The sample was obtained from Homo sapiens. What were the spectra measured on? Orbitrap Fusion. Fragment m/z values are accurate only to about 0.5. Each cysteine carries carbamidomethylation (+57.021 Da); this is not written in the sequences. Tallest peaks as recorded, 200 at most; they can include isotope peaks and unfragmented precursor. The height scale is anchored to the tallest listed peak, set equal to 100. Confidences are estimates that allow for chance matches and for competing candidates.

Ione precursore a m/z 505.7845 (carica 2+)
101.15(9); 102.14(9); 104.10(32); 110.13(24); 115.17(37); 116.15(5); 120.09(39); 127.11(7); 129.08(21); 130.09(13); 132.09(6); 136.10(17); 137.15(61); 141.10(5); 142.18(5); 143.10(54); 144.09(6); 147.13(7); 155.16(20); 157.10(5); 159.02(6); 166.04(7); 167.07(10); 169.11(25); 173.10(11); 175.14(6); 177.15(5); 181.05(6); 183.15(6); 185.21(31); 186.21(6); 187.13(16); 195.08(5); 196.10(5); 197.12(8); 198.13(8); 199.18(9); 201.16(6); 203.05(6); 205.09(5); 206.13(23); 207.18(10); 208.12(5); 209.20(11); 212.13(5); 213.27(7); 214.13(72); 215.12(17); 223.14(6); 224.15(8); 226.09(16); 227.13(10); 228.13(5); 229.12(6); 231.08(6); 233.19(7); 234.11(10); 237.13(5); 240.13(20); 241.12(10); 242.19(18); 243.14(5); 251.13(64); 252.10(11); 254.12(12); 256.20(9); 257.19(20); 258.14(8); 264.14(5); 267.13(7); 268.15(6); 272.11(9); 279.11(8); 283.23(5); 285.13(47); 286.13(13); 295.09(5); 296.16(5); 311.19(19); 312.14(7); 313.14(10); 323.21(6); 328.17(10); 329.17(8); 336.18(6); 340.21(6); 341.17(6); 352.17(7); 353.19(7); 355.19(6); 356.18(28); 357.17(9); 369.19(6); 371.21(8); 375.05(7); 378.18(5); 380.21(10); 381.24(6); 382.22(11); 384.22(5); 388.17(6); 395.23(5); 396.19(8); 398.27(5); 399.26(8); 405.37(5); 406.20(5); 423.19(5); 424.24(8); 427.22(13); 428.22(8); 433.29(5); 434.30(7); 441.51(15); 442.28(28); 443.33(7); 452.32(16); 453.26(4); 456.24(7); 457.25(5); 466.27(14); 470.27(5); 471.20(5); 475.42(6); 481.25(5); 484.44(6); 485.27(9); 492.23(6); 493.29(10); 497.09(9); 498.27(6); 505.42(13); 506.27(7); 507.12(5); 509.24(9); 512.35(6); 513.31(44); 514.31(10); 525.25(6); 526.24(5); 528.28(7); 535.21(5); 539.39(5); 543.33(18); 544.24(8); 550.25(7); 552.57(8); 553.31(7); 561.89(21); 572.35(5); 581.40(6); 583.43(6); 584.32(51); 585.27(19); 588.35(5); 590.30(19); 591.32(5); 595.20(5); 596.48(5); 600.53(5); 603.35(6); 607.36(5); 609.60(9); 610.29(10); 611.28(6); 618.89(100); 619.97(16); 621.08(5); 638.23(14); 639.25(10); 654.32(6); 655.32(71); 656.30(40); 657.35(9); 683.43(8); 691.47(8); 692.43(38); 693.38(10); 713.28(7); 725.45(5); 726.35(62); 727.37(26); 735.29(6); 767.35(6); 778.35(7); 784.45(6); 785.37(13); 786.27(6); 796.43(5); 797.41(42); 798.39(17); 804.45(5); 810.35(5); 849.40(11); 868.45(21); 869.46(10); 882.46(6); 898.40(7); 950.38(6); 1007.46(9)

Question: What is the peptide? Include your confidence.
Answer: AAAAAAAAAVSR[+10.0083] (high, 99%)

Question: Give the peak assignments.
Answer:
185.21 y1+
272.11 y2+
371.21 y3+
442.28 y4+
513.31 y5+
584.32 y6+
655.32 y7+
726.35 y8+
797.41 y9+
868.45 y10+
143.10 b2+
214.13 b3+
285.13 b4+
356.18 b5+
427.22 b6+
167.07 y1-H2O+
254.12 y2-H2O+
353.19 y3-H2O+
424.24 y4-H2O+
267.13 b4-H2O+
115.17 a2+
257.19 a4+
328.17 a5+ or y7++
399.26 y9++ or a6+
357.17 b5+ isotope
443.33 y4+ isotope
514.31 y5+ isotope
585.27 y6+ isotope
656.30 y7+ isotope
727.37 y8+ isotope
798.39 y9+ isotope
869.46 y10+ isotope

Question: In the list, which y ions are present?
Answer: y1, y2, y3, y4, y5, y6, y7, y8, y9 and y10.